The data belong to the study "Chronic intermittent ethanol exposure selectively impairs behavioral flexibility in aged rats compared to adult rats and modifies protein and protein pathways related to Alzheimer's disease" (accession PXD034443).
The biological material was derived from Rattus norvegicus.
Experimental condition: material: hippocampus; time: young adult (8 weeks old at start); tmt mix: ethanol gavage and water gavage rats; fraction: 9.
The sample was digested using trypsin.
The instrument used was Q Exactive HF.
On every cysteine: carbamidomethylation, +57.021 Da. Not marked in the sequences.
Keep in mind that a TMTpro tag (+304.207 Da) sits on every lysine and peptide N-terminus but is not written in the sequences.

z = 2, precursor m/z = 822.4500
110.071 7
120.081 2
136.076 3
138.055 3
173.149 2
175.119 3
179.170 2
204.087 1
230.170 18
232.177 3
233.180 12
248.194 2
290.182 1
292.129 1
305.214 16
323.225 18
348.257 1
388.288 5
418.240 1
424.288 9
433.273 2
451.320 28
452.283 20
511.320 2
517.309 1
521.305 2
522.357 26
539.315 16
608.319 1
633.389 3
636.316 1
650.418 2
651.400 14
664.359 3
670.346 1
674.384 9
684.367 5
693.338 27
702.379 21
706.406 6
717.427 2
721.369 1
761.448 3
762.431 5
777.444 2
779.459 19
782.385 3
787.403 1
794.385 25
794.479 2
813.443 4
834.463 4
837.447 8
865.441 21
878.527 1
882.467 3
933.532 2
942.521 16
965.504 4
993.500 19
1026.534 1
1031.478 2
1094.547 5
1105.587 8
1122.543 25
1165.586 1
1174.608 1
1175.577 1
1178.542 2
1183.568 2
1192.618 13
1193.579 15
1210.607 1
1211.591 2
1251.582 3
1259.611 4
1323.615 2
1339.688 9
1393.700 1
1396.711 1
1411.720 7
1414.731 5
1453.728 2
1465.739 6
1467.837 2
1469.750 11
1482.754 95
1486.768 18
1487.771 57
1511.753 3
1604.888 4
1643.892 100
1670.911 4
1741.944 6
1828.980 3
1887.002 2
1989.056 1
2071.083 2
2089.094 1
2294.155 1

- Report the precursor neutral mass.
  The value is 1642.885 Da, the product of (m/z − 1.00728) and 2.

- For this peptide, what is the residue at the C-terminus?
  K = lysine.

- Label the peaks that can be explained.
  imm(F) = 120.081; imm(Y) = 136.076; tag ion = 305.214; a1 = 424.288; y1 = 451.320; b1 = 452.283; a2 = 511.320; b2-18 = 521.305; y2 = 522.357; b2 = 539.315; y3-18 = 633.389; y3 = 651.400; a3 = 674.384; b3-18 = 684.367; b3 = 702.379; y4-18 = 761.448; y4-17 = 762.431; y4 = 779.459; precursor-18^2 = 813.443; a4 = 837.447; b4 = 865.441; y5 = 942.521; a5 = 965.504; b5 = 993.500; a6 = 1094.547; y6 = 1105.587; b6 = 1122.543; a7 = 1165.586; y7-18 = 1174.608; b7-18 = 1175.577; y7 = 1192.618; b7 = 1193.579; precursor = 1643.892

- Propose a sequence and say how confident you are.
  FSYYQEAK (confidence 99%)

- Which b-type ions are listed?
  b1, b2, b3, b4, b5, b6 and b7.

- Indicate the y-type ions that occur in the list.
  y1, y2, y3, y4, y5, y6 and y7.

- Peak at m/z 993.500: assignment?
  The ion b5 accounts for m/z 993.500: the first 5 residues (FSYYQ), charge 1+.

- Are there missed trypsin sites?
  None present.